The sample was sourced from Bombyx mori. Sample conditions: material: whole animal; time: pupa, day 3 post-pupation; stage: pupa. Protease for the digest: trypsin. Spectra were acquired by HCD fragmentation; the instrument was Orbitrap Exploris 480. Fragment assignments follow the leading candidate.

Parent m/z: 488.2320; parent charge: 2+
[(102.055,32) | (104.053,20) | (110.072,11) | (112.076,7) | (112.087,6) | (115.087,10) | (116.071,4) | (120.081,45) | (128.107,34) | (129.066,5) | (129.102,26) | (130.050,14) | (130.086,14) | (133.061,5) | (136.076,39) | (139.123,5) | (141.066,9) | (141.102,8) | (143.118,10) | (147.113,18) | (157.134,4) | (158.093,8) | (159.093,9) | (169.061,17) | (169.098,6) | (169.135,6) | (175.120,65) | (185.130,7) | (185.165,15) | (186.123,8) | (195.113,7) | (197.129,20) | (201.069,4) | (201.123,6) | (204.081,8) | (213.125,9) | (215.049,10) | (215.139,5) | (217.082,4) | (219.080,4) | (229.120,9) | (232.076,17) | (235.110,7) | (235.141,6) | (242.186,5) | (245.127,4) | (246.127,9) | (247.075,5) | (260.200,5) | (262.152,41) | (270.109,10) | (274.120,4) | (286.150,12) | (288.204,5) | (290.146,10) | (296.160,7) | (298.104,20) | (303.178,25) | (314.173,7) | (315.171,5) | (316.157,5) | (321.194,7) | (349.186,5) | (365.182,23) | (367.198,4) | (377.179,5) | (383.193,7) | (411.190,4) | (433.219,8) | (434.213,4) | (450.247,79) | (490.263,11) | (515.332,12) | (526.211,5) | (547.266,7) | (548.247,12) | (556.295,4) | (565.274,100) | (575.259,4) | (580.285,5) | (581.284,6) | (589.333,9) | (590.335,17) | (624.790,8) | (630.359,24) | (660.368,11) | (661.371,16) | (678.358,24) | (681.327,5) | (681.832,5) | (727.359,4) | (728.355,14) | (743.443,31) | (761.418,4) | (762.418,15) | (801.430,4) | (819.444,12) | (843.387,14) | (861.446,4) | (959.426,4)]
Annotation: 175.120 [y1 +R] | 303.178 [y2 +Q] | 450.247 [y3 +F] | 565.274 [y4 +D] | 678.358 [y5 +L] | 169.061 [b2 +[Gln->pyro-Glu]-QG] | 298.104 [b3 +E] | 411.190 [b4 +L] | 526.211 [b5 +D] | 158.093 [y1-NH3] | 286.150 [y2-NH3] | 433.219 [y3-NH3] | 547.266 [y4-H2O] | 548.247 [y4-NH3] | 141.066 [a2] | 270.109 [a3] | 383.193 [a4] | 102.055 [imm. E] | 112.087 [imm. R-NH3] | 120.081 [imm. F]
ID: [Gln->pyro-Glu]-QGELDFQR [confident, 99%]
Formula: C42H62N12O15 | Monoisotopic mass: 974.4458 Da | Precursor mass error: +3.8 ppm | Cleavages seen: 6 of 7 | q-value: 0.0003 | Residues the ladder does not order: Q1-G2